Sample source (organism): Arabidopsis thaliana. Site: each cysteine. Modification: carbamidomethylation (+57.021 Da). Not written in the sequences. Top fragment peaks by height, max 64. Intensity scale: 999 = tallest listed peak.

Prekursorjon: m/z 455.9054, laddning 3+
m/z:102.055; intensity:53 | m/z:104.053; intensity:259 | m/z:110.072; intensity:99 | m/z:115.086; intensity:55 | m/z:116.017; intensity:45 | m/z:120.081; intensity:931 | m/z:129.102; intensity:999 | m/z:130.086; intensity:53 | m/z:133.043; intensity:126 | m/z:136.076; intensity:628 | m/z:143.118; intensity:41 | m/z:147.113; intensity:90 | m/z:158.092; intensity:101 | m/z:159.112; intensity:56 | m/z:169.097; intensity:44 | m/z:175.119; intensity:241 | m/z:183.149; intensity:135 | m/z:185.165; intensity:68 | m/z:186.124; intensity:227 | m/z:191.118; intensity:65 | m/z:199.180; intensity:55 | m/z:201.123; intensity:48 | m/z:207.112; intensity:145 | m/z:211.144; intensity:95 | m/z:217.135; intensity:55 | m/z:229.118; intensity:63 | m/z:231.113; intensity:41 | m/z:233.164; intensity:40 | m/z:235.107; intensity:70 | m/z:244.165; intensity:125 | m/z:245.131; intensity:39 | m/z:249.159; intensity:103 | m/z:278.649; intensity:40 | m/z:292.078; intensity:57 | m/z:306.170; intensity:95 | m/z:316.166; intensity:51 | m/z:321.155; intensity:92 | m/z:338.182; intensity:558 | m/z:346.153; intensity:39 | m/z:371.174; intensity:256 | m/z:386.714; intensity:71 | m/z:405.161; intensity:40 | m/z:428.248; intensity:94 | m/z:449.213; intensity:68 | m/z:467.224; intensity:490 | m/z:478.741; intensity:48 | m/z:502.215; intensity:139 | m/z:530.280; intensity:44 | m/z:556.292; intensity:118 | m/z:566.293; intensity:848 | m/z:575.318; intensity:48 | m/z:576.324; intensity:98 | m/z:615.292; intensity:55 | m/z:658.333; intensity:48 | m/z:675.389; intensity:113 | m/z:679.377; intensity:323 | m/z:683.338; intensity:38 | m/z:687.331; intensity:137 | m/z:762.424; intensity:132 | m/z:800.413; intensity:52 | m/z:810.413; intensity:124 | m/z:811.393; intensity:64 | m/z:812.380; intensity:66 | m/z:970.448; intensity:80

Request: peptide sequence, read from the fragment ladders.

With a charge of 3+, the precursor at m/z 455.9054 amounts to 1364.694 Da as a neutral molecule.

y ladder (C-terminus first), start = water + proton (19.018):
y1 175.119: +156.101 = R
y2 338.182: +163.063 = Y
y3 467.224: +129.042 = E
y4 566.293: +99.069 = V
y5 679.377: +113.084 = L/I
y6 810.413: +131.036 = M
y7 970.448: +160.035 = C(+57.02)
Subtracting the last y ion from MH+: 395.25 = a stretch that the mass alone does not identify

b ladder (N-terminus first), start = proton (1.007):
b2 186.124: +185.117 = perhaps G + K (order unknown)
b? 556.292: +370.168 = a stretch that the mass alone does not identify
b? 687.331: +131.039 = M
b? 800.413: +113.082 = L/I

Between the cleavages of b 186.124 and y 970.448, by the precursor mass: 210.14 = perhaps L/I + P (order unknown)

Reading, N- to C-terminus: (185.117 Da)(210.14 Da)CMLVEYR (unresolved stretches are given as masses). I and L are not distinguished.

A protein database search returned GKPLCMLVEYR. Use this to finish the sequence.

185.117: GK, 185.116 by calculation
210.14: PL, 210.137 by calculation
Its calculated mass is 1364.694 Da, and the precursor gives 1364.694.

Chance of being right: 0.99
Annotated peaks: 102.055 Imm-E | 104.053 Imm-M | 133.043 Imm-C(cam) | 136.076 Imm-Y | 158.092 y1-NH3 | 169.097 b2-NH3 | 175.119 y1 | 183.149 int PL-CO | 186.124 b2 | 201.123 int VE-CO | 211.144 int PL | 217.135 int ML-CO | 229.118 int VE | 245.131 int ML | 278.649 b5²⁺ | 292.078 int CM | 321.155 y2-NH3 | 338.182 y2 | 371.174 int PLC | 405.161 int LCM | 449.213 y3-H2O | 467.224 y3 | 502.215 int PLCM | 556.292 b5 | 566.293 y4 | 615.292 int PLCML | 679.377 y5 | 687.331 b6 | 800.413 b7 | 810.413 y6 | 970.448 y7